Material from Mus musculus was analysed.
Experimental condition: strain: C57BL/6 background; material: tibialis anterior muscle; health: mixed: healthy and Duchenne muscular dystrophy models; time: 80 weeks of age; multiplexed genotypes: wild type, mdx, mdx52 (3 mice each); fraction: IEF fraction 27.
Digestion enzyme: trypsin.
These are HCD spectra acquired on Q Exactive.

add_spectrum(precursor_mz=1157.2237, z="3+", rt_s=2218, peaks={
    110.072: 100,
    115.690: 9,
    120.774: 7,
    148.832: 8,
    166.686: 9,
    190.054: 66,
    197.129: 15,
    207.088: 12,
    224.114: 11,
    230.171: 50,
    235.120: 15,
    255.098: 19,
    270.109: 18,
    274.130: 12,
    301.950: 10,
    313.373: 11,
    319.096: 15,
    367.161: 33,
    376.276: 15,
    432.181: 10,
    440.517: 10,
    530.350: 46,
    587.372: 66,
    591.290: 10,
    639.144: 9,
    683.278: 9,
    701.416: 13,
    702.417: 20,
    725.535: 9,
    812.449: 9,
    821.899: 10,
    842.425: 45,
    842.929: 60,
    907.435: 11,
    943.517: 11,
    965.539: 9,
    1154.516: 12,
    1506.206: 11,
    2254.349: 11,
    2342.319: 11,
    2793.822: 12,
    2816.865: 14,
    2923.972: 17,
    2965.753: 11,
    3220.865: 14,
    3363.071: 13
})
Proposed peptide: (+42.01)-M(+15.99)EINHPDQLSVEHPTPPGDSSSLNQNGPGK(+229.16)
Assignment confidence: 90%
Close rivals: none close
Mods: acetylation on the N-terminus, oxidation on M1 and a TMT 6/10/11-plex tag on K30
Chemical formula: C143[13C]4H230N41[15N]O53S
Precursor error: +2.1 ppm
Matched intensity: 65%
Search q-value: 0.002
Ions assigned: 110.072 (imm H), 190.054 (b1), 230.171 (cleaved tag), 235.120 (internal HP), 255.098 (b2-CH4SO), 270.109 (internal PGD), 319.096 (b2), 367.161 (internal PPGD), 376.276 (y1), 432.181 (b3), 530.350 (y3), 587.372 (y4), 683.278 (b5), 701.416 (y5), 812.449 (y6-NH3), 842.425 (y15²⁺), 842.929 (y15²⁺ iso1), 943.517 (y7)